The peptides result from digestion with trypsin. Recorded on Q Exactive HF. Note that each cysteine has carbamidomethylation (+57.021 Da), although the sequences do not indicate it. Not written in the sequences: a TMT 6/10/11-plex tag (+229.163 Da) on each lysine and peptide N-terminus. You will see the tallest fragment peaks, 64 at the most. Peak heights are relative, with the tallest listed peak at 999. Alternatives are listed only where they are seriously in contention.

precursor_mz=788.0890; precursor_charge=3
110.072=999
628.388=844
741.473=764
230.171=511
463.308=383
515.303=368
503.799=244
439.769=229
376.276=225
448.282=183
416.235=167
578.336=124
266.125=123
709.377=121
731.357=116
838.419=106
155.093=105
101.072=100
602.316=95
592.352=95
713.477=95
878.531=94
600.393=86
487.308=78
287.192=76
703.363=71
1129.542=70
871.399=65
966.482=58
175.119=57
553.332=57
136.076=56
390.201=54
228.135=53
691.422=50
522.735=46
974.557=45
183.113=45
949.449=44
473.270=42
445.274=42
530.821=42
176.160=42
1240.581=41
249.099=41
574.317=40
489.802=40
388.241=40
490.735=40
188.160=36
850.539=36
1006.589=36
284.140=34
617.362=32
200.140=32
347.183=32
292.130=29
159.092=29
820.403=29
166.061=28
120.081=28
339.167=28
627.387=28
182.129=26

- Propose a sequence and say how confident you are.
  GEVLIHQVQYQEMDSK
Conf.: very high

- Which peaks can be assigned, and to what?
  imm. Q (101.072); imm. H (110.072); imm. Y (136.076); int(QV-CO) (200.140); int(QV) (228.135); whole tag (230.171); int(HQ) (266.125); b1 (287.192); int(QY) (292.130); y1 (376.276); a2 (388.241); b2 (416.235); b6++ (439.769); y2 (463.308); a3 (487.308); b7++ (503.799); b3 (515.303); b8++ (553.332); y3 (578.336); a4 (600.393); b9++ (617.362); b4 (628.388); y4 (709.377); a5 (713.477); b5 (741.473); y5-H2O (820.403); y5 (838.419); a6 (850.539); b6 (878.531); y6-NH3 (949.449); y6 (966.482); b7 (1006.589); y7 (1129.542); y8-NH3 (1240.581)

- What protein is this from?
  Scavenger receptor cysteine-rich type 1 protein M130 (Cd163, Q2VLH6), residues 1082 to 1097.

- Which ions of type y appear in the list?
  y1, y2, y3, y4, y5, y6 and y7.